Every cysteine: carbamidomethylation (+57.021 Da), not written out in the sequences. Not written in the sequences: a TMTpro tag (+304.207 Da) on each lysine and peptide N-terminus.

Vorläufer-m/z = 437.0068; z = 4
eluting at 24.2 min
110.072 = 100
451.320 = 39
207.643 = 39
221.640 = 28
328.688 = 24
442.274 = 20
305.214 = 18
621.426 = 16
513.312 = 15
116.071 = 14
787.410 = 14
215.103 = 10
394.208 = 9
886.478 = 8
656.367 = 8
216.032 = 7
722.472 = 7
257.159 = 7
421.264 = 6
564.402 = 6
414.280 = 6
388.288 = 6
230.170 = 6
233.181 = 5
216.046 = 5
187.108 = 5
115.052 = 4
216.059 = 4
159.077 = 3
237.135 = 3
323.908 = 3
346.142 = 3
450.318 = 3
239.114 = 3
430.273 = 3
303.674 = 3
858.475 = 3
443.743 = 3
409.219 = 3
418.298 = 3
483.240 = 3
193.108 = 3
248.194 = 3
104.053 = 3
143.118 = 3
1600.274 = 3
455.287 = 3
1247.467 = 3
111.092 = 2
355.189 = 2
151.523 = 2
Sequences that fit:
#1 HAE(+14.02)MVHTGLK (0.90)
Mods: methylation on E3
Molecular formula: C65[13C]14H131N17[15N]4O20S
Calculated monoisotopic mass: 1743.9951 Da
Matched intensity: 74%
Backbone bonds with an ion: 9 of 9
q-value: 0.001
Source protein: Adenylyl cyclase-associated protein 1 (CAP1, Q01518)
Position in protein: 72-81
Neutral mass: 1743.998 Da
Residues the ladder does not order: none
Fragment annotation:
104.05,Imm-M
110.07,Imm-H
159.08,int(TG)
187.11,int(AE(+14.02)-CO)
215.10,int(AE(+14.02))
221.64,b1++
237.14,int(VH)
239.11,int(HT)
257.16,b2++
305.21,tag ion
328.69,b3++
346.14,int(AE(+14.02)M)
394.21,b4++
409.22,int(HTGL)
414.28,a1
421.26,y5-H2O++
430.27,y5++
442.27,b1
443.74,b5++
451.32,y1
513.31,b2
564.40,y2
621.43,y3
656.37,b3
722.47,y4
787.41,b4
886.48,b5

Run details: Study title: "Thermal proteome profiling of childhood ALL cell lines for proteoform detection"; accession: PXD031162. This sample is of Homo sapiens origin. Experimental condition: material: cells; health: childhood B cell precursor acute lymphoblastic leukemia; extract: soluble protein after heat treatment; fraction: 56. Proteins were proteolysed with trypsin. These are HCD spectra acquired on Q Exactive HF.